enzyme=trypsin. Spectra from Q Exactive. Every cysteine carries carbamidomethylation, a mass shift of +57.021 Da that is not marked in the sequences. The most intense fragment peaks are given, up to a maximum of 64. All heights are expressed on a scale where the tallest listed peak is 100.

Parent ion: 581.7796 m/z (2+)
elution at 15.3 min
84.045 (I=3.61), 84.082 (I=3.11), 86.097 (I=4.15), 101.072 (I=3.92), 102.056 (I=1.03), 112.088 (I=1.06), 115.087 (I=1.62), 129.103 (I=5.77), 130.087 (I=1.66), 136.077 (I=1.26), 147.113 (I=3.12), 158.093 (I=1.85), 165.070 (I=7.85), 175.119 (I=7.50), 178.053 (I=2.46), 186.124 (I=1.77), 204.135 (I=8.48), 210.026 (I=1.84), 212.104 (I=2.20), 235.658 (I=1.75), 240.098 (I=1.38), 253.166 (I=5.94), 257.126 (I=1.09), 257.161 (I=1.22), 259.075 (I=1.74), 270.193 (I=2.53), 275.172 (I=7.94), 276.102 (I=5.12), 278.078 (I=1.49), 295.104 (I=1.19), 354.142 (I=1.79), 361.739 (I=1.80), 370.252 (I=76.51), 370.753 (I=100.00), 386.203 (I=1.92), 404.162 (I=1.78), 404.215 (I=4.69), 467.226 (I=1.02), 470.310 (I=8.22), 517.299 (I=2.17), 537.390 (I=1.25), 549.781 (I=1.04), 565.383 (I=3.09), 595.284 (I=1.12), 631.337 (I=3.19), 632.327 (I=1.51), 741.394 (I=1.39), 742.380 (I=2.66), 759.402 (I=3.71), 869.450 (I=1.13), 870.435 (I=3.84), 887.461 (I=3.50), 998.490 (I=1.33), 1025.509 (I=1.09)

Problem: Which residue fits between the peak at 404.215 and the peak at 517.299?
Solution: The two peaks differ by 113.084; this matches leucine or isoleucine (L/I), residue mass 113.084.

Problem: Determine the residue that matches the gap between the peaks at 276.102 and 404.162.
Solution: The difference is 128.060, which corresponds to glutamine (Q), residue mass 128.059.

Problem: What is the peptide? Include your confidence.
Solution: M(+15.99)QQQNLEAGK (confidence 0.99)

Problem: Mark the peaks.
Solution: 147.113 (y(1)), 204.135 (y(2)), 275.172 (y(3)), 404.215 (y(4)), 517.299 (y(5)), 631.337 (y(6)), 759.402 (y(7)), 887.461 (y(8)), 276.102 (b(2)), 404.162 (b(3)), 129.103 (y(1)-H2O), 130.087 (y(1)-NH3), 186.124 (y(2)-H2O), 257.161 (y(3)-H2O), 386.203 (y(4)-H2O), 741.394 (y(7)-H2O), 742.380 (y(7)-NH3), 869.450 (y(8)-H2O), 870.435 (y(8)-NH3), 998.490 (y(9)-NH3), 212.104 (b(2)-CH4SO), 259.075 (b(2)-NH3), 549.781 (p-CH4SO²⁺), 84.045 (Imm-E-H2O), 84.082 (Imm-K-NH3), 86.097 (Imm-L/I), 101.072 (Imm-Q), 102.056 (Imm-E)

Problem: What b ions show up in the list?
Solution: b2 and b3.